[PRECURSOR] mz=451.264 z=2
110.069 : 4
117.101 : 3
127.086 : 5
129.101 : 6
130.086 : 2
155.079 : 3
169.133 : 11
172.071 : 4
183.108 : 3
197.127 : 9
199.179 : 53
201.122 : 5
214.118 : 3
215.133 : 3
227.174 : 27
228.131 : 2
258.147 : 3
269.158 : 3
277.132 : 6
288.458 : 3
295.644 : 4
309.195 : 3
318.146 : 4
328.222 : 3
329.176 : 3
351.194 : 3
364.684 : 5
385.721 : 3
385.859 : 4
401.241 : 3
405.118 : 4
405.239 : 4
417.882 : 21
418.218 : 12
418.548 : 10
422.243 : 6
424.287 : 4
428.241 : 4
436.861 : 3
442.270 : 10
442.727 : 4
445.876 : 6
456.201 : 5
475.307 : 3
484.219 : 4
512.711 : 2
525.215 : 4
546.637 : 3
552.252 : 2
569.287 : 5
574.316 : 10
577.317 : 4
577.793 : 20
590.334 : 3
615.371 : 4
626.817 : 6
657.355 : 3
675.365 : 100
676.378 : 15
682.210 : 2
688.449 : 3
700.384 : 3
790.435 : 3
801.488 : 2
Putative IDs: not identified
Measured neutral mass: 900.513 Da

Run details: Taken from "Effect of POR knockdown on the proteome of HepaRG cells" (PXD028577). Source species: Homo sapiens. The sample: strain: HepaRG; material: differentiated HepaRG cells. Peptides were generated by digestion with trypsin. Which instrument? 6550 iFunnel Q-TOF LC/MS.